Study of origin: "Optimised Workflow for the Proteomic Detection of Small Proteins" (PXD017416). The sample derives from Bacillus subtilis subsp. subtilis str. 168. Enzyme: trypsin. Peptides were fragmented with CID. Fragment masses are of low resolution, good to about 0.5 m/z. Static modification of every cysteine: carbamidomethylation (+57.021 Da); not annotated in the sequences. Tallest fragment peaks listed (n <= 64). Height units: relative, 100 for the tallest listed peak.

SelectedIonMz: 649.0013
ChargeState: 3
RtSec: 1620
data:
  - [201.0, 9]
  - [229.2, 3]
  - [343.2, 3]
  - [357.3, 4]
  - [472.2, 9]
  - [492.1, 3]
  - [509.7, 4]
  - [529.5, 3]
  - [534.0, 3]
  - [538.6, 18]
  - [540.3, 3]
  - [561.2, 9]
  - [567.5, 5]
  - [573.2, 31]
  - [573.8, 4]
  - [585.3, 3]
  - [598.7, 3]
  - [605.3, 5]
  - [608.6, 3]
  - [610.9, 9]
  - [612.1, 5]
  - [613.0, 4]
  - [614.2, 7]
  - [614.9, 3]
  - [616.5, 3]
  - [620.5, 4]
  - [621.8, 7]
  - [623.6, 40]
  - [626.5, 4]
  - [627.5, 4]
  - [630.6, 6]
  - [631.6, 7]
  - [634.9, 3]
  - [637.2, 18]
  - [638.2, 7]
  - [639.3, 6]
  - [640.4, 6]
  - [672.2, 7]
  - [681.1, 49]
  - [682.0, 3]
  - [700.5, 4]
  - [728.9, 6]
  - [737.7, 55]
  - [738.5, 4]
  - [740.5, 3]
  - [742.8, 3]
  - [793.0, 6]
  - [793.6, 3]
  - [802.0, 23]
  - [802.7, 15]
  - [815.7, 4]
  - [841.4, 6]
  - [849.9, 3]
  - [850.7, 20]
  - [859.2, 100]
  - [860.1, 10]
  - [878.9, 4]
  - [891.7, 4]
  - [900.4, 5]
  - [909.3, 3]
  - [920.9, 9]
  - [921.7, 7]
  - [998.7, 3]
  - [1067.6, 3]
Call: DLNEIDGIGHRVVHGGEK
Confidence: 0.99
Mods: none | Bond coverage: 5 of 17 | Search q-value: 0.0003 | Protein's organism: Bacillus subtilis | Order taken from the database: D1-L2, G7-K18
Peak assignments: 623.6 -> y12²⁺, 681.1 -> y13²⁺, 737.7 -> y14²⁺, 802.0 -> y15²⁺, 859.2 -> y16²⁺, 573.2 -> y16³⁺, 229.2 -> b2, 343.2 -> b3, 472.2 -> b4, 585.3 -> b5, 850.7 -> y16-NH3²⁺, 201.0 -> a2, 538.6 -> y10²⁺ or b15³⁺, 610.9 -> b11²⁺ or y17³⁺